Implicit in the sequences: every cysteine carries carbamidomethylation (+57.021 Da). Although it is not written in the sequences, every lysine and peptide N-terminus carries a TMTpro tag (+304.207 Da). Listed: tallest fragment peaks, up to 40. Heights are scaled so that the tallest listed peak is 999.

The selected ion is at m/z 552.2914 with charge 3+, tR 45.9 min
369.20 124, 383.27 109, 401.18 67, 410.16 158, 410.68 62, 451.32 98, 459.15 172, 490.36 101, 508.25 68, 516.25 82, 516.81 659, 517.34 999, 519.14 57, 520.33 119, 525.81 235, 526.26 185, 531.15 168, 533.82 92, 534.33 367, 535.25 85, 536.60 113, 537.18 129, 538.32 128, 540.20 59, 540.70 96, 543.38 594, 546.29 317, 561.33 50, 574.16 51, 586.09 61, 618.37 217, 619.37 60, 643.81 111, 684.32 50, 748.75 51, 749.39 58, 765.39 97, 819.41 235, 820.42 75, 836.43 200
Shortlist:
  NAAGFAPDHTPPR | 0.98
PTMs: only the fixed ones
Chemical formula: C67[13C]7H112N20[15N]2O21
Monoisotopic mass: 1653.8548 Da
Bond coverage: 6 of 12
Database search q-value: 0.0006
Source protein: Siderophore biosynthesis non-ribosomal peptide synthetase modules, Bacillibactin synthetase component F (KY5_7451, A0A291QL86)
Protein positions: 2045-2057
Protein's organism: Streptomyces formicae
Observed mass: 1653.852 Da
Order taken from the database: N1-A2, P7-T10, P11-R13
Peak labels: b3-H2O = 543.38 | p-H2O^3 = 546.29 | y7 = 819.41 | b4 = 618.37 | b6 = 836.43 | y7^2 = 410.16 | y3 = 369.20 | b10^2 = 643.81 | b2 = 490.36 | b5 = 765.39 | y7 13C = 820.42 | y7-H2O^2 = 401.18 | b4 13C = 619.37 | y9^2 = 519.14 | b3 = 561.33

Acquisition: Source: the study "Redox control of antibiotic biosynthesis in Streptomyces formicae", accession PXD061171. Sample organism: Streptomyces formicae. Experimental condition: material: whole-cell biomass; medium: SFM agar; time: 5 days growth. Proteins were subjected to digestion with trypsin. Acquisition details: instrument Orbitrap Eclipse, fragmentation CID. Fragment masses are of low resolution, good to about 0.5 m/z.